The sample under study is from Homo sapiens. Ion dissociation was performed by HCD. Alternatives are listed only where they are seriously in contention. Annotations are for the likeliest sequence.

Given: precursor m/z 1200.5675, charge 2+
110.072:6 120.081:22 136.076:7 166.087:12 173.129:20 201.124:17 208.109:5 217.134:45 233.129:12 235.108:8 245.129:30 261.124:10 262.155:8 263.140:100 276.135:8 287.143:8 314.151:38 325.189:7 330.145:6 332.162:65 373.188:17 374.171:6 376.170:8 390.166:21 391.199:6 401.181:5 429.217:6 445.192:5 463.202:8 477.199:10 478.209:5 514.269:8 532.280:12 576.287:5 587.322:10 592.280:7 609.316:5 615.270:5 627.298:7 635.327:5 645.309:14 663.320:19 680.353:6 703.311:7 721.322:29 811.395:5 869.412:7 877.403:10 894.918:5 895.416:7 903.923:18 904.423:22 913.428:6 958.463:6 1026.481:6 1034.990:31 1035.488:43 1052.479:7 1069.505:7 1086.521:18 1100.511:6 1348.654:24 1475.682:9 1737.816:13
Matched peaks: y1 (166.087); y2 (263.140); y3 (391.199); y7 (877.403); y11 (1348.654); y14 (1737.816); y14²⁺ (869.412); y17²⁺ (1034.990); y18²⁺ (1100.511); b2 (201.124); b3 (332.162); b4 (429.217); b5 (576.287); b6 (663.320); b9 (1052.479); b18²⁺ (1069.505); y2-H2O (245.129); y3-H2O (373.188); y3-NH3 (374.171); y15-H2O²⁺ (903.923); y17-NH3²⁺ (1026.481); b3-H2O (314.151); b6-H2O (645.309); a2 (173.129); a6 (635.327); internal PY-CO (233.129); internal FS (235.108); internal PY (261.124); internal FQ (276.135); internal PLN (325.189); internal MPF (376.170); internal PYE (390.166); internal MPFS (463.202); internal SPYE (477.199); internal PFSPY (592.280); internal PLNFH (609.316); internal PLNFHA (680.353); internal PFSPYE (721.322); imm(H) (110.072); imm(F) (120.081); imm(Y) (136.076); y15-H2O²⁺ 13C (904.423); y17²⁺ 13C (1035.488)
Sequences that fit:
1. SLMPFSPYEPLNFHAMFQPF, 0.99
Modifications: none | Calculated monoisotopic mass: 2399.1119 Da | Mass error: +3.6 ppm | Explained intensity: 79% | Backbone bonds with an ion: 10 of 19 | Protein match: Clusterin (CLU, P10909) | Residues whose order the peaks leave open: S1-L2, P7-E9, P10-F13, H14-F17